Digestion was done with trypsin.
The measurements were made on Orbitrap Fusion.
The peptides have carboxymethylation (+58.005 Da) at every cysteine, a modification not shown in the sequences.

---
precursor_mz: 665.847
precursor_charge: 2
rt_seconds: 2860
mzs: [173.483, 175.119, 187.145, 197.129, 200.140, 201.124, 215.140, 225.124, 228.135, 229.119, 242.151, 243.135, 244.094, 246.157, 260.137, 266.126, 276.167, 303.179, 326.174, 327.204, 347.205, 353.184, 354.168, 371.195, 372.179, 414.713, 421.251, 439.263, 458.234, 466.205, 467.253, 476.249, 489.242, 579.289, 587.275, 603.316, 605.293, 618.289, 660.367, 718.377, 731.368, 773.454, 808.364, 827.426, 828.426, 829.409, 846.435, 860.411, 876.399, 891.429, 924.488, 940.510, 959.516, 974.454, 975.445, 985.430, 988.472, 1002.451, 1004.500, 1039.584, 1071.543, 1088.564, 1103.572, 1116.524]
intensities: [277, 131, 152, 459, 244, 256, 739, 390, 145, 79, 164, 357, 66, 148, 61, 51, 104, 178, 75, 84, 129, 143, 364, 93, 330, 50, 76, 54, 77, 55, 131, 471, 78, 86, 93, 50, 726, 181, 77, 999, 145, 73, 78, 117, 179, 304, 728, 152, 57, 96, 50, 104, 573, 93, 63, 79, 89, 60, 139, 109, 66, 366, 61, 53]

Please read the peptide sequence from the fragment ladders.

A precursor at m/z 665.847 with charge 2+ means a neutral mass of 1329.679 Da.

y series, reading in from the C-terminus, initial value water plus a proton (19.018):
y1 175.119: +156.101 = R
y2 276.167: +101.048 = T
y3 347.205: +71.038 = A
y4 476.249: +129.044 = E
y5 605.293: +129.044 = E
y6 718.377: +113.084 = L/I
y7 846.435: +128.058 = Q
y8 959.516: +113.081 = L/I
y9 1088.564: +129.048 = E
Subtracting the last y ion from MH+: 242.12 = maybe E + L/I, or K + N; order not shown

b ladder, starting at 1.007 for a proton, read from the N-terminus:
b2 243.135: +242.128 = maybe E + L/I, or K + N; order not shown
b3 372.179: +129.044 = E

What the steps support is [242.128 Da]ELQLEEATR; they leave the rest open. Leu and Ile weigh the same, so both are written L.

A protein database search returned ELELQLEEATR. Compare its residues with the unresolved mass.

The gap of 242.128 is EL, calculated 242.127.
Peptide mass: 1329.678 Da (calculated).

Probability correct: 99%
Annotation:
175.12 → y(1)
276.17 → y(2)
347.21 → y(3)
476.25 → y(4)
605.29 → y(5)
718.38 → y(6)
846.44 → y(7)
959.52 → y(8)
1088.56 → y(9)
243.14 → b(2)
372.18 → b(3)
458.23 → y(4)-H2O
828.43 → y(7)-H2O
829.41 → y(7)-NH3
414.71 → y(7)-H2O^2
1071.54 → y(9)-NH3
225.12 → b(2)-H2O
354.17 → b(3)-H2O
467.25 → b(4)-H2O
215.14 → a(2)
242.15 → internal LQ
353.18 → internal ELQ-H2O
371.20 → internal ELQ